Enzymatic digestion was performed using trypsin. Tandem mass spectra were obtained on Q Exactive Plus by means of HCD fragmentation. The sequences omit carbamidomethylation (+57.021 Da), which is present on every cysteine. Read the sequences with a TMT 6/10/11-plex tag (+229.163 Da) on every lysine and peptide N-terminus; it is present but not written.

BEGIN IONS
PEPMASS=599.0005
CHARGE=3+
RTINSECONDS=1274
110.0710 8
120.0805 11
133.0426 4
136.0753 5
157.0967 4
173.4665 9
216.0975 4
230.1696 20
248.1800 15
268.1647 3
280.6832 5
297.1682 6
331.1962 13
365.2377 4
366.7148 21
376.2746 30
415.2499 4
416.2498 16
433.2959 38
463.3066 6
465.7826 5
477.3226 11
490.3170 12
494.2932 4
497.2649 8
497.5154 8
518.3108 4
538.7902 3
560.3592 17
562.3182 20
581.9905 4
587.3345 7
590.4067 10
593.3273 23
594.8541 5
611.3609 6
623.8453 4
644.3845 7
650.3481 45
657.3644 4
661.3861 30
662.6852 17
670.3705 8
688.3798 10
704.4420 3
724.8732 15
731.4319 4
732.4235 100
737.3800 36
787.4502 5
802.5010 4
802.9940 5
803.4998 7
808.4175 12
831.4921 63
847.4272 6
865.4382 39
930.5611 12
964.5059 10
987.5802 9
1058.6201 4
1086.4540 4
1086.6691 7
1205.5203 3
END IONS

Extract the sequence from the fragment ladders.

Precursor m/z 599.0005, charge 3+, neutral mass 1793.980 Da.

y fragments, read from the C-terminus, starting with one water and one proton (19.018):
y1 376.2746: +357.2568 = K(+229.16)
y2 433.2959: +57.0213 = G
y3 593.3273: +160.0314 = C(+57.02)
y4 650.3481: +57.0208 = G
y5 737.3800: +87.0319 = S
y6 808.4175: +71.0375 = A
y7 865.4382: +57.0207 = G
y8 964.5059: +99.0677 = V
Last y ion to MH+: 830.48 = a gap of unknown composition

The b ladder begins at 1.007 (a proton) and is read from the N-terminus:
b2 415.2499: +414.2426 = perhaps A + N, or G + Q, after taking off the terminal +229.16 (order unknown)
b3 562.3182: +147.0683 = F
b4 661.3861: +99.0679 = V
b5 732.4235: +71.0374 = A
b6 831.4921: +99.0686 = V
b7 930.5611: +99.0690 = V
b8 987.5802: +57.0191 = G
b9 1058.6201: +71.0399 = A

Together the steps give {414.2426}FVAVVGASGCGK, with each open stretch written as its mass.

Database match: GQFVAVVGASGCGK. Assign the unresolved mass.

(+229.16)-GQ accounts for the 414.2426 gap (calc. 414.243).
The peptide's calculated mass is 1793.986 Da.

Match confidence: near certain
What each peak is:
b5	732.4235
b6	831.4921
y4	650.3481
y7	865.4382
y2	433.2959
y5	737.3800
y1	376.2746
b4	661.3861
y3	593.3273
whole tag	230.1696
b3	562.3182
y6	808.4175
b7	930.5611
imm(F)	120.0805
y8	964.5059
b8	987.5802
a6	803.4998
y7-H2O	847.4272
y3^2	297.1682
b2	415.2499
VG internal	157.0967
b9	1058.6201
imm(C(cam))	133.0426
GAS internal	216.0975